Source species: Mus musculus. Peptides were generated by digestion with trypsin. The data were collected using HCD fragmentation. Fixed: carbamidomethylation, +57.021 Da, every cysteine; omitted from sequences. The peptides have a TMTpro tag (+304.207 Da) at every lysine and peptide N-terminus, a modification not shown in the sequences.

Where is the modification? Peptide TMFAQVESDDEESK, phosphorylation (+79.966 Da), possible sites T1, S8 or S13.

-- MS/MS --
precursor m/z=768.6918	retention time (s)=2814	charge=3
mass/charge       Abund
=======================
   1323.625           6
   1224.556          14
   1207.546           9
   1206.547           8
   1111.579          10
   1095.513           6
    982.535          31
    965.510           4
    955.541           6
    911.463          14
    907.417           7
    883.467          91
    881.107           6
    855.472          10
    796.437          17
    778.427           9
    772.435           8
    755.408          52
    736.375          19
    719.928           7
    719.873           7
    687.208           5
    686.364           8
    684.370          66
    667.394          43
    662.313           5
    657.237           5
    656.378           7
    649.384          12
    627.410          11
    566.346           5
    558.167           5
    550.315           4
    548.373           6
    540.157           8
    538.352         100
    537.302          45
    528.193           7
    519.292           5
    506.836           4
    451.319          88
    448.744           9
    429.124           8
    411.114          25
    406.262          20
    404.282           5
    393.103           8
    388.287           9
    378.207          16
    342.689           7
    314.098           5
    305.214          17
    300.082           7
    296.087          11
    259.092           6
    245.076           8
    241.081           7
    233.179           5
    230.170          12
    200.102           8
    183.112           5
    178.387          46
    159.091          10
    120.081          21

So it is S8: TMFAQVES(ph)DDEESK. S8 accounts for y2 at 538.352, y3 at 667.394 and y4 at 796.437, which S13 cannot do. b3 at 684.370, b4 at 755.408 and b5 at 883.467 can be explained by S8 but not by T1.

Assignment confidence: secure, 99%
Ion assignments:
| m/z | ion |
|---|---|
| 120.081 | imm F |
| 200.102 | int AQ |
| 241.081 | int EE-H2O |
| 245.076 | int DE |
| 259.092 | int EE |
| 305.214 | cleaved tag |
| 406.262 | b1 |
| 451.319 | y1 |
| 519.292 | b2-H2O |
| 537.302 | b2 |
| 538.352 | y2 |
| 649.384 | y3-H2O |
| 656.378 | a3 |
| 662.313 | y9-H3PO4(2+) |
| 667.394 | y3 |
| 684.370 | b3 |
| 755.408 | b4 |
| 778.427 | y4-H2O |
| 796.437 | y4 |
| 855.472 | a5 |
| 883.467 | b5 |
| 911.463 | y5 |
| 965.510 | b6-NH3 |
| 982.535 | b6 |
| 1095.513 | y7-H3PO4 |
| 1111.579 | b7 |
| 1224.556 | y8-H3PO4 |
| 1323.625 | y9-H3PO4 |